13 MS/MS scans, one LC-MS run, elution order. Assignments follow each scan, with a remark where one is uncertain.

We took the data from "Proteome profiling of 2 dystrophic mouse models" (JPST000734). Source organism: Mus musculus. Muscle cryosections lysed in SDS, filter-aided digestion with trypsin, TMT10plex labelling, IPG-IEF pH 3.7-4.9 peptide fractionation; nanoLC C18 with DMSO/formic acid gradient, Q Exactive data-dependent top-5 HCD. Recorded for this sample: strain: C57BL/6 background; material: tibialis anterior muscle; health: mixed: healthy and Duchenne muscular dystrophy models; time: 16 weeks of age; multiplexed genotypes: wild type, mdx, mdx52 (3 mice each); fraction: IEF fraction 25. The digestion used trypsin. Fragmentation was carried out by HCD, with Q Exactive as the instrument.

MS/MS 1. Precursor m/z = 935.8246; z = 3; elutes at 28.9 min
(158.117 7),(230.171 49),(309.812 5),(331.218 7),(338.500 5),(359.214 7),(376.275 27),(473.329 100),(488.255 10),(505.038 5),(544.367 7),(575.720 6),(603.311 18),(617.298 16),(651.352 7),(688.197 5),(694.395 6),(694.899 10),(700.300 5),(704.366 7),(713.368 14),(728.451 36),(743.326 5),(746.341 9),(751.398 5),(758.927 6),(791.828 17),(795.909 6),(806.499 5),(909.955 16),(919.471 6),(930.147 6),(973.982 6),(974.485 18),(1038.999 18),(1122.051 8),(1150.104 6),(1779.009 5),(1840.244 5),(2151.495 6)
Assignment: (tmt)-EEEETPK(tmt)AESTEQEPSAPK(tmt) as its M+2 isotope (98%)
Peak identities:
230.171	cleaved tag
331.218	a1
359.214	b1
376.275	y1
473.329	y2
488.255	b2
544.367	y3
617.298	b3
651.352	b7^2+
728.451	y5
746.341	b4
751.398	b9^2+
909.955	b12^2+
973.982	b13^2+
974.485	b13^2+ iso1

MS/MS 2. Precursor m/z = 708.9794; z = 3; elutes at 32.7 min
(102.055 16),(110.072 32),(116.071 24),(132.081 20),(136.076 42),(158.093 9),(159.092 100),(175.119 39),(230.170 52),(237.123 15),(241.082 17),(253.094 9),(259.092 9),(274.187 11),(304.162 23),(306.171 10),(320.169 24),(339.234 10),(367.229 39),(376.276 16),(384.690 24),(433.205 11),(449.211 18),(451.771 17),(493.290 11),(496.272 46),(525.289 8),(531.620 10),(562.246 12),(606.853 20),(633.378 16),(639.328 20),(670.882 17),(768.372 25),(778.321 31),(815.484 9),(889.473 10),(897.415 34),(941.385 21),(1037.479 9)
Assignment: (tmt)-HEE(me)EEWTYSEEEER (85%)
Peak identities:
102.055	Imm-E
110.072	Imm-H
136.076	Imm-Y
158.093	y1-NH3
159.092	Imm-W
175.119	y1
230.170	cleaved tag
241.082	EE-H2O internal
259.092	EE internal
304.162	y2
320.169	b3^2+
339.234	a1
367.229	b1
384.690	b4^2+
433.205	y3
449.211	b5^2+
496.272	b2
562.246	y4
639.328	b3
768.372	b4
778.321	y6
897.415	b5
941.385	y7

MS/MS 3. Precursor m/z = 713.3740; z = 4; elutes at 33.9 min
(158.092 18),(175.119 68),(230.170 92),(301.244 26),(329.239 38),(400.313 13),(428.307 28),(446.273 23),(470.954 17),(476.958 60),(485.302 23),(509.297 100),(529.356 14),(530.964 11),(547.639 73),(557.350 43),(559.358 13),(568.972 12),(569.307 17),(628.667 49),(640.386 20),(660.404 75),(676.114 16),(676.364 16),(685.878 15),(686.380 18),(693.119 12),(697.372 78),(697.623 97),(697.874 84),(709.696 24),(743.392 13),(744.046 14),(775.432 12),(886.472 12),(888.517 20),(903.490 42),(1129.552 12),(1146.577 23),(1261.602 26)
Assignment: (tmt)-VVEM(ox)EQK(tmt)RN(deam)DQDQDTITGLR (50%) or (tmt)-VVEM(ox)EQK(tmt)R(cit)NDQDQDTITGLR (25%) or (tmt)-VVEM(ox)EQ(deam)K(tmt)RNDQDQDTITGLR (15%) or (tmt)-VVEM(ox)EQK(tmt)RNDQDQDTITGLR as its M+1 isotope (5%)
Peak identities, taking the likeliest candidate:
158.092	y1-NH3
175.119	y1
230.170	cleaved tag
301.244	a1
329.239	b1
400.313	a2
428.307	b2
446.273	y4
529.356	a3
557.350	b3
559.358	y5
568.972	b10^3+
569.307	b10^3+ iso1
640.386	b4-CH4SO
660.404	y6
686.380	b4-H2O
697.372	parent-CH4SO^4+
697.623	parent-CH4SO^4+ iso1
697.874	parent-CH4SO^4+ iso2
775.432	y7
886.472	y8-NH3
903.490	y8
1129.552	y10-NH3
1146.577	y10
1261.602	y11

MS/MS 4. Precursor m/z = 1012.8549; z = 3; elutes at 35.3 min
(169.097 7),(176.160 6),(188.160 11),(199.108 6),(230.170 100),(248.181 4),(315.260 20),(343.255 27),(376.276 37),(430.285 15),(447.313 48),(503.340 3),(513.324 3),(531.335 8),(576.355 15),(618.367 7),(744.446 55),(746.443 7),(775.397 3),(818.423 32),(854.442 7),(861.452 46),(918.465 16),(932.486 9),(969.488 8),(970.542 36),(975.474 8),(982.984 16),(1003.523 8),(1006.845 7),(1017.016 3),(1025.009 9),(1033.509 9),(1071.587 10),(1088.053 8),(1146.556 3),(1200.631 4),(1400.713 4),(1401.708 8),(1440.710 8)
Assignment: (tmt)-LSTSQDAAC(cam)K(tmt)DAEETPEPAEAK(tmt) as its M+1 isotope (99%)
Peak identities:
169.097	PA internal
199.108	TP internal
230.170	cleaved tag
315.260	a1
343.255	b1
376.276	y1
430.285	b2
447.313	y2
503.340	a3
513.324	b3-H2O
531.335	b3
576.355	y3
618.367	b4
744.446	y5
818.423	b11^2+
861.452	b6
918.465	b13^2+
932.486	b7
970.542	y7
982.984	b14^2+
1003.523	b8
1006.845	parent-NH3^3+
1017.016	y14^2+
1033.509	b15^2+
1071.587	y8
1088.053	y16^2+
1146.556	b17^2+
1200.631	y9
1400.713	y11
1401.708	y11 iso1

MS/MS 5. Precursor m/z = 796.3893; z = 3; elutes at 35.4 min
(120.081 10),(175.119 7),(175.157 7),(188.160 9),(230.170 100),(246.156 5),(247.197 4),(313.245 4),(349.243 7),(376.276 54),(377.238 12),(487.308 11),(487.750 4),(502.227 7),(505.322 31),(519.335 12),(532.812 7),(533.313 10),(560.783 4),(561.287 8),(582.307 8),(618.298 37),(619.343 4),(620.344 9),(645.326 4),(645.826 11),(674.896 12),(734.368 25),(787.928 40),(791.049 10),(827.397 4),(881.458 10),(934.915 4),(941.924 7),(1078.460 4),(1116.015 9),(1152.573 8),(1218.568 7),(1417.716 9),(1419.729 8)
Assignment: (tmt)-FQNDRTEDE(me)QFNDEK(tmt) (85%)
Peak identities:
120.081	Imm-F
230.170	cleaved tag
349.243	a1
376.276	y1
377.238	b1
487.308	y2-H2O
487.750	b6-NH3^2+
502.227	DRTE internal
505.322	y2
560.783	b7^2+
618.298	b8^2+
619.343	b3
620.344	y3
734.368	b4
827.397	b11^2+
881.458	y5
941.924	b13^2+
1152.573	y7
1218.568	b8-NH3

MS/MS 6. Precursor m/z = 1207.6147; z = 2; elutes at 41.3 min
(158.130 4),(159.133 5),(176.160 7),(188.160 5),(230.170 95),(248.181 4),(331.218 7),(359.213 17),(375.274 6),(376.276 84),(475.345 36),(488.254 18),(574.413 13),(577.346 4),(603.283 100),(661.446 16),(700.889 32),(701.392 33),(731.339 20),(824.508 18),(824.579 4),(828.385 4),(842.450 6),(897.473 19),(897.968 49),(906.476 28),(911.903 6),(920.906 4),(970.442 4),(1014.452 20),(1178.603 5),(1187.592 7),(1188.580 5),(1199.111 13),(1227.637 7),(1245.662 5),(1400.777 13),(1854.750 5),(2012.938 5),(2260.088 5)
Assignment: (tmt)-EEDQPADRW(kyn)TEYSVVK(tmt) (85%)
Peak identities:
230.170	cleaved tag
331.218	a1
359.213	b1
376.276	y1
475.345	y2
488.254	b2
574.413	y3
603.283	b3
661.446	y4
700.889	y9^2+
701.392	y9^2+ iso1
731.339	b4
824.508	y5
828.385	b5
842.450	y12^2+
897.473	y13-H2O^2+
897.968	y13-NH3^2+
906.476	y13^2+
911.903	b13-H2O^2+
920.906	b13^2+
970.442	b14^2+
1014.452	b7
1199.111	parent-NH3^2+
1227.637	y8-NH3
1400.777	y9

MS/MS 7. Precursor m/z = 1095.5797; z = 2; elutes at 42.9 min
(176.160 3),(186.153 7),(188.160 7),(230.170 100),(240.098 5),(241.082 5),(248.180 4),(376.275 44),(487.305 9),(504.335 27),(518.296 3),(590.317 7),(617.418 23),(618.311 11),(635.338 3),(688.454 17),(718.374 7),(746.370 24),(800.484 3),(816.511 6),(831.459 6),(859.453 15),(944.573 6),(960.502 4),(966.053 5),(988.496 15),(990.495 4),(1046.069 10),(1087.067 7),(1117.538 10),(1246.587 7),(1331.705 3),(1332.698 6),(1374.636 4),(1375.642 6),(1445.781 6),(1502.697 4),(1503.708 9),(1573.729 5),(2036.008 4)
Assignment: (tmt)-C(cam)K(succ)QLEEEQQALQK(tmt) (90%)
Peak identities:
230.170	cleaved tag
376.275	y1
487.305	y2-NH3
504.335	y2
590.317	a2
617.418	y3
618.311	b2
688.454	y4
718.374	a3
746.370	b3
816.511	y5
831.459	a4
859.453	b4
944.573	y6
960.502	a5
988.496	b5
1087.067	parent-NH3^2+
1117.538	b6
1246.587	b7
1331.705	y9
1374.636	b8
1375.642	b8 iso1
1502.697	b9
1573.729	b10

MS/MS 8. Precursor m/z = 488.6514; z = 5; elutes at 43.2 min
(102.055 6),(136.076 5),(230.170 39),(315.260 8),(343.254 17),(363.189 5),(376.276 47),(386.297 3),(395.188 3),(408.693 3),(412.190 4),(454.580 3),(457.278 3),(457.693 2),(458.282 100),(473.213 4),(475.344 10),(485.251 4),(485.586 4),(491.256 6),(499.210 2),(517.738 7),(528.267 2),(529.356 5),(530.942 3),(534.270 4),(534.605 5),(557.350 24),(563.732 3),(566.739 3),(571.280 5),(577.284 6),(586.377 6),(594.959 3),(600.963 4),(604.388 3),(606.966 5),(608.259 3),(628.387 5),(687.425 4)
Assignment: (tmt)-IDVAEEEK(tmt)YDM(ox)EVK(tmt) + a calcium ion in place of two protons (+37.947 Da) (site open) (90%)
Peak identities:
102.055	Imm-E
136.076	Imm-Y
230.170	cleaved tag
315.260	a1
343.254	b1
376.276	y1
458.282	b2
475.344	y2
529.356	a3
557.350	b3
586.377	y3-H2O
604.388	y3
628.387	b4
687.425	y4-CH4SO

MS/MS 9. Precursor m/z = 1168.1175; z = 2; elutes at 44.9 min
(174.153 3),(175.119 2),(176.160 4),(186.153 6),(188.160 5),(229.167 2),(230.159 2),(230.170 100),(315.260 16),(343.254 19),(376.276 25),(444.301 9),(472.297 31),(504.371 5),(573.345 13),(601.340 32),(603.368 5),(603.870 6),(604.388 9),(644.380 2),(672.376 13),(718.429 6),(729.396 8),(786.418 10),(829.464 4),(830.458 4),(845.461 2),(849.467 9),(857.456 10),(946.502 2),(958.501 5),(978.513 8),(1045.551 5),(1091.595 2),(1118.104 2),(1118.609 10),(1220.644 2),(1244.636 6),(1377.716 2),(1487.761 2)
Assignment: (tmt)-LEEAGGATSAQIEMNK(succ)K(tmt) (90%)
Peak identities:
230.170	cleaved tag
315.260	a1
343.254	b1
376.276	y1
444.301	a2
472.297	b2
573.345	a3
601.340	b3
604.388	y2
644.380	a4
672.376	b4
718.429	y3
729.396	b5
786.418	b6
829.464	a7
849.467	y4
857.456	b7
958.501	b8
978.513	y5
1091.595	y6
1244.636	b11
1377.716	y9

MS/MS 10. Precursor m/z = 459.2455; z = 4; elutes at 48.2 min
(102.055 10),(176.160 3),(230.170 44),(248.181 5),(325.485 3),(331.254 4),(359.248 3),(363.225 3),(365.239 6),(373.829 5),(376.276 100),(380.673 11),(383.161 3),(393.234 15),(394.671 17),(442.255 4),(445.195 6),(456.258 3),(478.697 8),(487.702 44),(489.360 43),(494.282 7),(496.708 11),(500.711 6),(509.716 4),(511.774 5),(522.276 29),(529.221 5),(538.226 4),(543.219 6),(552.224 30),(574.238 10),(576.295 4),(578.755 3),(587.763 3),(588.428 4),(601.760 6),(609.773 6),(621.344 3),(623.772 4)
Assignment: none found

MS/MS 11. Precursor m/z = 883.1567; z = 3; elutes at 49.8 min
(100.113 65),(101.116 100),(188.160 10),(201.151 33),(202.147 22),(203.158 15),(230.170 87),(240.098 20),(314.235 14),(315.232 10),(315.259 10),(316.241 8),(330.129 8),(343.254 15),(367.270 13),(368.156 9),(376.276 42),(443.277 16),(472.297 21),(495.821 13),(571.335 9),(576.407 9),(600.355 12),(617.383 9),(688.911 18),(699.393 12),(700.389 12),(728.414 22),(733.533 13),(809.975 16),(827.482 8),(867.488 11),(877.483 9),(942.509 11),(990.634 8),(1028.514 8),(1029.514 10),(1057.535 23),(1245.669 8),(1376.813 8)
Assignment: (tmt)-LEQQADDLEGSLEQEK(tmt)K(tmt) (75%)
Peak identities:
230.170	cleaved tag
315.259	a1
343.254	b1
367.270	y2^2+
376.276	y1
472.297	b2
495.821	y4^2+
600.355	b3
688.911	y8^2+
728.414	b4
733.533	y2
809.975	y10^2+
867.488	y11^2+
877.483	parent-NH3^3+
990.634	y4
1029.514	b7
1376.813	y8

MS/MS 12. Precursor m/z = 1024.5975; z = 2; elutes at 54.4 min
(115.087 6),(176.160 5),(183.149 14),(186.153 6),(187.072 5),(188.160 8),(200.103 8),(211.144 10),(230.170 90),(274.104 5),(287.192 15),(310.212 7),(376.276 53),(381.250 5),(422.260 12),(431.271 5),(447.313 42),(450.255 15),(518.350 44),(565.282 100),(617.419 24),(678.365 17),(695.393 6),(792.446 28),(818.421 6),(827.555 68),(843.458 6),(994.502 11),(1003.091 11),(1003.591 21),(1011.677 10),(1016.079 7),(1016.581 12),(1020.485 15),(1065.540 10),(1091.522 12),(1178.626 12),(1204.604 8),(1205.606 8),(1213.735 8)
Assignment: (tmt)-GYDLR(cit)SDAIPIVAAK(tmt) (85%)
Peak identities:
183.149	IP-CO internal
187.072	DA internal
211.144	IP internal
230.170	cleaved tag
274.104	SDA internal
287.192	b1
310.212	PIV internal
376.276	y1
381.250	PIVA internal
422.260	a2
447.313	y2
450.255	b2
518.350	y3
565.282	b3
617.419	y4
678.365	b4
818.421	b5-NH3
827.555	y6
1011.677	y8
1016.079	parent-NH3^2+
1016.581	parent-NH3^2+ iso1
1020.485	b7-NH3
1091.522	b8-NH3
1204.604	b9-NH3
1205.606	b9-NH3 iso1
1213.735	y10

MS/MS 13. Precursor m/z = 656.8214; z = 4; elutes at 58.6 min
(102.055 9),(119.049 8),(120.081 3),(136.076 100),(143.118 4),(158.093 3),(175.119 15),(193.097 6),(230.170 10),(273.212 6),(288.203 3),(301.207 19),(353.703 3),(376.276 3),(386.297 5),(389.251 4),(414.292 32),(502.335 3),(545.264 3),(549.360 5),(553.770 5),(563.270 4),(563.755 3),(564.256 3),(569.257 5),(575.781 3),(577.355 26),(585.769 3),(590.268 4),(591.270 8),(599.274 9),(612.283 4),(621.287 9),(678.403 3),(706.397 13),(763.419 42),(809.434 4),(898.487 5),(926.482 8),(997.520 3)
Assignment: (tmt)-ALYEGYAAVTDAPPEC(cam)FLTLR + a calcium ion in place of two protons (+37.947 Da) (site open) (90%)
Peak identities:
102.055	Imm-E
120.081	Imm-F
136.076	Imm-Y
158.093	y1-NH3
175.119	y1
230.170	cleaved tag
273.212	a1
288.203	y2
301.207	b1
386.297	a2
389.251	y3
414.292	b2
502.335	y4
549.360	a3
577.355	b3
585.769	y9^2+
612.283	y10-H2O^2+
621.287	y10^2+
678.403	a4
706.397	b4
763.419	b5
809.434	y6
898.487	a6
926.482	b6
997.520	b7